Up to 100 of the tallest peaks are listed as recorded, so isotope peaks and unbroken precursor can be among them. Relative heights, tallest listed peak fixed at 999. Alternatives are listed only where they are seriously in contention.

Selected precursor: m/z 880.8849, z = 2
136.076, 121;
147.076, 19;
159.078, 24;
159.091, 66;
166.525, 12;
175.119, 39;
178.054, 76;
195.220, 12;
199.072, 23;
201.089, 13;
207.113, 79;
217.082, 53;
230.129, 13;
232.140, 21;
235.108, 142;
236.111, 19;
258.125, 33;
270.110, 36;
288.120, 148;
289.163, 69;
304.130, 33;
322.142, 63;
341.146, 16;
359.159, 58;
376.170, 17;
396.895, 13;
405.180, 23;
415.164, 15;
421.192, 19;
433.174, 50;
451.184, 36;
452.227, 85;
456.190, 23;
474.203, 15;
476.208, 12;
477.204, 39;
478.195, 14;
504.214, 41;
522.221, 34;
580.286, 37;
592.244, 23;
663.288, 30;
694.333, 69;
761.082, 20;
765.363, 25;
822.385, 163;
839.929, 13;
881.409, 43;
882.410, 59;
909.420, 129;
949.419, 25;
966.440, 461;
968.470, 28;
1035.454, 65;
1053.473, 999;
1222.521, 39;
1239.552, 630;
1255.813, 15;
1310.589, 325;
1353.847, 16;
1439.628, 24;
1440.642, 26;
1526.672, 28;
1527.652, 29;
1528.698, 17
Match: YASEAWSGSGANQYGGR [0.99]
PTMs: none; Chemical formula: C75H105N23O27; Monoisotopic mass: 1759.7550 Da; Precursor error: +0.1 ppm; Explained intensity: 89%; Backbone bonds with an ion: 15 of 16; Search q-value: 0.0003; Precursor neutral mass: 1759.755 Da; Order not shown by the fragments: Y1-A2
Interpreted peaks: 136.076 is immonium Y, 159.078 is AS internal, 159.091 is immonium W, 175.119 is y1, 199.072 is SE-H2O internal, 201.089 is EA internal, 207.113 is a2, 217.082 is SE internal, 230.129 is AW-CO internal, 232.140 is y2, 235.108 is b2, 236.111 is b2 isotope, 258.125 is AW internal, 270.110 is ASE-H2O internal, 288.120 is ASE internal, 289.163 is y3, 304.130 is b3-H2O, 322.142 is b3, 359.159 is ASEA internal, 433.174 is b4-H2O, 451.184 is b4, 452.227 is y4, 474.203 is SEAW internal, 477.204 is ANQY internal, 504.214 is b5-H2O, 522.221 is b5, 580.286 is y5, 694.333 is y6, 765.363 is y7, 822.385 is y8, 909.420 is y9, 949.419 is y10-NH3, 966.440 is y10, 1035.454 is y11-H2O, 1053.473 is y11, 1222.521 is y12-NH3, 1239.552 is y12, 1310.589 is y13, 1439.628 is y14, 1440.642 is y14 isotope, 1526.672 is y15, 1527.652 is y15 isotope

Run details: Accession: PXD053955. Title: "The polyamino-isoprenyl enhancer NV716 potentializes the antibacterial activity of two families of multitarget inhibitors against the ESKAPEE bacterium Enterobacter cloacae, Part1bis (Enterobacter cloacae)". The biological material was derived from Enterobacter cloacae. Recorded for this sample: strain: ATCC 23355; material: cell lysate; extract: streptavidin enrichment of click-labelled proteins. Protein digestion was performed with trypsin. Which instrument? Q Exactive Plus. Where isotope peaks gave a fragment's charge, it was converted to its singly charged m/z.